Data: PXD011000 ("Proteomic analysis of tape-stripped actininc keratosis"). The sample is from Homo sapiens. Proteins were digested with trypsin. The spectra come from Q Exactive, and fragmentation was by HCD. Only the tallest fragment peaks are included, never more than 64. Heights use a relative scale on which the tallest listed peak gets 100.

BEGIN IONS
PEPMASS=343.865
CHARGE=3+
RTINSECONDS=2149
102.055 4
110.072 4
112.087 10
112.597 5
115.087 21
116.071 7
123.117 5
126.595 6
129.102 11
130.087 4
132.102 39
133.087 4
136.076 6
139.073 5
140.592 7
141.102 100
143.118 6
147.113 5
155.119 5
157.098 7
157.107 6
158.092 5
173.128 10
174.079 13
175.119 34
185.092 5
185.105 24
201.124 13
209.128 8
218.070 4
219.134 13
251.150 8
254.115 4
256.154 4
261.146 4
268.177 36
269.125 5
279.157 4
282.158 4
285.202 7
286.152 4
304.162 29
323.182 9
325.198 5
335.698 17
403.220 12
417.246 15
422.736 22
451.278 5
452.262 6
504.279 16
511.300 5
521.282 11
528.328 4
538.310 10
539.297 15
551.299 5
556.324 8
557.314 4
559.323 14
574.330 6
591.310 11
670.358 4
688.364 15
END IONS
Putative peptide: [+57.0215]-KRPSSLER (0.80)
Measured neutral mass: 1028.573 Da
Annotated peaks: {"102.06": "imm(E)", "112.09": "imm(R-NH3)", "157.11": "y1-H2O", "158.09": "y1-NH3", "175.12": "y1", "209.13": "y3++", "282.16": "y7+++", "286.15": "y2-H2O", "304.16": "y2", "325.20": "b2-NH3", "417.25": "y3", "422.74": "y7++", "504.28": "y4", "591.31": "y5", "670.36": "y6-H2O", "688.36": "y6"}